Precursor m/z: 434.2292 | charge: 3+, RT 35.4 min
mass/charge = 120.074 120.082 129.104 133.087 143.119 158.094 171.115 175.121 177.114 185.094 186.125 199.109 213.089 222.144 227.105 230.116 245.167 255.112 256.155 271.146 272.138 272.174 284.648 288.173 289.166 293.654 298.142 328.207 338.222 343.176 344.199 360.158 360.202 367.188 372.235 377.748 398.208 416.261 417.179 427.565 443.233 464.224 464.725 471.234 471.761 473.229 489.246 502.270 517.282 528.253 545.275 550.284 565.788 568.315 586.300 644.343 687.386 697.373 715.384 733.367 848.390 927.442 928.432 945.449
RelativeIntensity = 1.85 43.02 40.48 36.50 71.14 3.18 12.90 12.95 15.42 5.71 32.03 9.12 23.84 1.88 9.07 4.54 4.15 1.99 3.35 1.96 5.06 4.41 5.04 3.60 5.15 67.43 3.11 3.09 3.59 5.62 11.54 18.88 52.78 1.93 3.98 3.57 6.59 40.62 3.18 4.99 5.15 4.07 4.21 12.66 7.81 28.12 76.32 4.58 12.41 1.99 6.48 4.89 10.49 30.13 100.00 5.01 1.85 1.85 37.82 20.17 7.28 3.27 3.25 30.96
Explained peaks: [(586.300, "y5"), (489.246, "y4"), (143.119, "a2"), (293.654, "y5++"), (360.202, "y3"), (120.082, "Imm-F"), (715.384, "b7"), (186.125, "internal GK"), (945.449, "y8"), (568.315, "b6"), (473.229, "y8++"), (213.089, "internal PD"), (733.367, "y6"), (360.158, "internal PDF"), (175.121, "y1"), (171.115, "b2"), (471.234, "y4-H2O"), (565.788, "y10++"), (199.109, "internal PE-CO"), (227.105, "internal PE"), (848.390, "y7"), (398.208, "b8-NH3++"), (185.094, "internal PD-CO"), (343.176, "y3-NH3"), (289.166, "y2"), (272.138, "y2-NH3"), (284.648, "y5-H2O++"), (464.725, "y8-H2O++ isotope"), (464.224, "y8-H2O++"), (338.222, "b4-H2O"), (927.442, "y8-H2O"), (928.432, "y8-NH3"), (158.094, "y1-NH3"), (298.142, "internal PEA"), (367.188, "y6++"), (687.386, "a7"), (697.373, "b7-H2O")]
Best hit: GLGKPDFPEANR
Probability correct: 99%
Alternatives: none close
Modified residues: none
Formula: C57H89N17O18
Monoisotopic mass: 1299.6571 Da
Intensity explained: 76%
Cleavages seen: 9 of 11
Species: Homo sapiens
Neutral mass: 1299.666 Da
Residues the ladder does not order: G1-L2, G3-K4

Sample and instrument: In terms of species, the sample is from Homo sapiens. Fragment ions were generated by HCD.